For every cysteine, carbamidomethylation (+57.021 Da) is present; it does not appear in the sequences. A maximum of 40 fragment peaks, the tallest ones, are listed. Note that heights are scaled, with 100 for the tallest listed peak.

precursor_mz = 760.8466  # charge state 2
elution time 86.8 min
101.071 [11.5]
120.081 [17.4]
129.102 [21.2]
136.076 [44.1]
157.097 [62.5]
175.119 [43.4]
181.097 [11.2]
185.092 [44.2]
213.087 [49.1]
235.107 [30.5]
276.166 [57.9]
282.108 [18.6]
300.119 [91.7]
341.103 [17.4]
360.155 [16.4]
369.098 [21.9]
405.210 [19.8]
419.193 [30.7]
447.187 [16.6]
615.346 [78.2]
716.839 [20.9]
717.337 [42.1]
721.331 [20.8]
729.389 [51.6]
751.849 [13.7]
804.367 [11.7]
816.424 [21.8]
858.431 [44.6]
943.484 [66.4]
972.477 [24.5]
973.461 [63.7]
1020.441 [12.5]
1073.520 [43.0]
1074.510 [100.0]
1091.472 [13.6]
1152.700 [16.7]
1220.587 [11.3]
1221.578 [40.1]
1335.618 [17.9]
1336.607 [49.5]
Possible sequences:
1. SPDFTN(+0.98)ENPLETR (0.98)
Modifications: deamidation on N6 | Precursor error: -0.3 ppm | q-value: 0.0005 | Taxon: Mus musculus | Precursor neutral mass: 1519.679 Da | Stretches of unproven order: P9-L10
Peak labels: immonium F at 120.08, a2 at 157.10, y1 at 175.12, b2 at 185.09, PD internal at 213.09, y2 at 276.17, b3-H2O at 282.11, b3 at 300.12, PDF internal at 360.16, y3 at 405.21, a4 at 419.19, b4 at 447.19, y5 at 615.35, y12++ at 717.34, y6 at 729.39, prec-H2O++ at 751.85, y7 at 858.43, y8 at 973.46, y9 at 1074.51, y10 at 1221.58, y11 at 1336.61

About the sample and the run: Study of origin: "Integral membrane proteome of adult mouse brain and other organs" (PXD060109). The sample material stems from Mus musculus. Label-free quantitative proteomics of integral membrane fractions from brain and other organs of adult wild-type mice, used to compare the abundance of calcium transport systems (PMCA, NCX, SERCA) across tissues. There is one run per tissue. Sample conditions: genotype: wild type; material: kidney; extract: integral membrane fraction (carbonate-extracted); time: adult. Protease: trypsin.